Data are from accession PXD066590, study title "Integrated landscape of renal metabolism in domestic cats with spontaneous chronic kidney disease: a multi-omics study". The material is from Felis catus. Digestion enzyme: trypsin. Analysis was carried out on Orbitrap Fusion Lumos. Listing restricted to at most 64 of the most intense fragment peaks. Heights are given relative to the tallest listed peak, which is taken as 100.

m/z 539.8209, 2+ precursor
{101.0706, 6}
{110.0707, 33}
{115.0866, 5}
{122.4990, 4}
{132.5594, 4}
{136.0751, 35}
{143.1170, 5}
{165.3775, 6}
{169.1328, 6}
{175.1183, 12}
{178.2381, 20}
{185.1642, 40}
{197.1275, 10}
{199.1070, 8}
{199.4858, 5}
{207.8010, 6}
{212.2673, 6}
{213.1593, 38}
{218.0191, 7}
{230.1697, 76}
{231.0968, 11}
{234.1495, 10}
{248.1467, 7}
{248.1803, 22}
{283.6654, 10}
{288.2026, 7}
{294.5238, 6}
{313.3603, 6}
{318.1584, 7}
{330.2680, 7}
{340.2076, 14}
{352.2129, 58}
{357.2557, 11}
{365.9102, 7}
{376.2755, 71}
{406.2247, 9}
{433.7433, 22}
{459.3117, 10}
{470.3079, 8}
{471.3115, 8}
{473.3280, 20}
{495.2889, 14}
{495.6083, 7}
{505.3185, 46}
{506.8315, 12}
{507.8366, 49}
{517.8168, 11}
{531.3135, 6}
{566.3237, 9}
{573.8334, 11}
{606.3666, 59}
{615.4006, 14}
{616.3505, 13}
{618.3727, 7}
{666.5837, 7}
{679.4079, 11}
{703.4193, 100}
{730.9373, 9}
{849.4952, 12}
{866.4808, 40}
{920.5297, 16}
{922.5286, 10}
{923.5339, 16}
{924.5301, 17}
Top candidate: IVYPTEK[+229.1629] (secure)
Formula: C48[13C]4H84N9[15N]O14; Bonds covered: 5 of 6; Organism: Felis catus; Order taken from the database: I1-V2
Peak labels: 376.28 (y1), 505.32 (y2), 606.37 (y3), 703.42 (y4), 352.21 (y4++), 866.48 (y5), 433.74 (y5++), 213.16 (b2), 185.16 (a2), 199.11 (PT internal), 231.10 (TE internal), 136.08 (imm(Y)), 230.17 (intact tag)